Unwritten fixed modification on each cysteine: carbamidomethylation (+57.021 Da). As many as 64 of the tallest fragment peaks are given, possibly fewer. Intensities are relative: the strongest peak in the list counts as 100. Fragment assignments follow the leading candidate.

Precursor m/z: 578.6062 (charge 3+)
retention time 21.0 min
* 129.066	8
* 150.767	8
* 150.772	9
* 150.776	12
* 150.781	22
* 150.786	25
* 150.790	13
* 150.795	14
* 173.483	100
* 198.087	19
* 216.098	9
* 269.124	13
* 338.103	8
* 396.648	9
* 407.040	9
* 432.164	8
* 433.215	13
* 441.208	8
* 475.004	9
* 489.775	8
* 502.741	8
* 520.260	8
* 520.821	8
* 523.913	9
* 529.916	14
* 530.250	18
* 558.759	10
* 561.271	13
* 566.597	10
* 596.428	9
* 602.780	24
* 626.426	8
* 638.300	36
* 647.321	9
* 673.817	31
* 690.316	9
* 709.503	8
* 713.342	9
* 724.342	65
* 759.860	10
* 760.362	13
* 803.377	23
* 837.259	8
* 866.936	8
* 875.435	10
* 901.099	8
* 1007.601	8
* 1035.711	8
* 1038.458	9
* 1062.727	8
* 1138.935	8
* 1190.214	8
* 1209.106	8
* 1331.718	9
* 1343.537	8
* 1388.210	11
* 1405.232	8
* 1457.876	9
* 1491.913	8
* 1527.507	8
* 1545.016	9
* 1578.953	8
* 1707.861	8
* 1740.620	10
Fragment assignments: 433.215 = y5; 561.271 = y6; 690.316 = y7; 875.435 = y9; 502.741 = y10 2+; 602.780 = y12 2+; 638.300 = y13 2+; 673.817 = y14 2+; 724.342 = y15 2+; 759.860 = y16 2+; 803.377 = y17 2+; 129.066 = b2; 216.098 = b3; 198.087 = b3-H2O; 269.124 = b4-H2O; 441.208 = b6-H2O; 760.362 = y16 2+ iso1
Putative peptide: GASATAAAEEGKEQGSGGR [99%]
PTMs: none
Elemental formula: C67H112N24O30
Mass error: -0.5 ppm
Bonds covered: 11 of 18
Protein: Ribosomal RNA-processing protein 43 (CHLRE_10g440900v5, A0A2K3DAH0)
Protein positions: 217-235

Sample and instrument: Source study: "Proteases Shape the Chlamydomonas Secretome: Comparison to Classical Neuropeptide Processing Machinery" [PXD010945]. Origin (species): Chlamydomonas reinhardtii. Sample details: material: soluble secretome of mating gametes; extract: SDS-PAGE gel slice, tryptic digest. The proteins had been digested by trypsin. Acquired on Orbitrap Fusion with HCD.